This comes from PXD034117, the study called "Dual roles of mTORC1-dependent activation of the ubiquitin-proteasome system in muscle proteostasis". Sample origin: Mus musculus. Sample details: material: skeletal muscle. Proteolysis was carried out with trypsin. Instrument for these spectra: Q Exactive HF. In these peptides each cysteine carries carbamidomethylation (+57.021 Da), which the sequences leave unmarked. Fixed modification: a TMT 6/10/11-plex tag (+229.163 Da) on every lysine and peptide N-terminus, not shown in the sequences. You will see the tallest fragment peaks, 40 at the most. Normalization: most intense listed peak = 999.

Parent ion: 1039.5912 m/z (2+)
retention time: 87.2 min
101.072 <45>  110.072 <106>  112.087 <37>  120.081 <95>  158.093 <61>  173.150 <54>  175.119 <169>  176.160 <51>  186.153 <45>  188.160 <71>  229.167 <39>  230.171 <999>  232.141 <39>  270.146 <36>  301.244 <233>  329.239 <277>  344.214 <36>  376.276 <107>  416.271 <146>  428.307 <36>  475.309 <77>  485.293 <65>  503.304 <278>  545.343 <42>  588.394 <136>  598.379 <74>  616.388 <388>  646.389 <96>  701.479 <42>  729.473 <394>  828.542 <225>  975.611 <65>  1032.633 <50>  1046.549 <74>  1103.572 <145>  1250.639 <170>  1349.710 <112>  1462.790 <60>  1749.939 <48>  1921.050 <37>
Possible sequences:
1. VSSLLVFGPSSETSLLGR | confident, 99%
Mods: only the fixed ones | Calculated mass: 2077.1622 Da | Mass error: +2.7 ppm | Bond coverage: 12 of 17 | Taxon: Mus musculus | Order not shown by the fragments: P9-E12, S14-L16
Peaks accounted for: 112.09 immonium R-NH3; 120.08 immonium F; 158.09 y1-NH3+; 175.12 y1+; 230.17 tag ion; 232.14 y2+; 301.24 a1+; 329.24 b1+; 416.27 b2+; 475.31 a3+; 485.29 b3-H2O+; 503.30 b3+; 545.34 y5+; 588.39 a4+; 598.38 b4-H2O+; 616.39 b4+; 646.39 y6+; 701.48 a5+; 729.47 b5+; 828.54 b6+; 975.61 b7+; 1032.63 b8+; 1046.55 y10+; 1103.57 y11+; 1250.64 y12+; 1349.71 y13+; 1462.79 y14+; 1749.94 y17+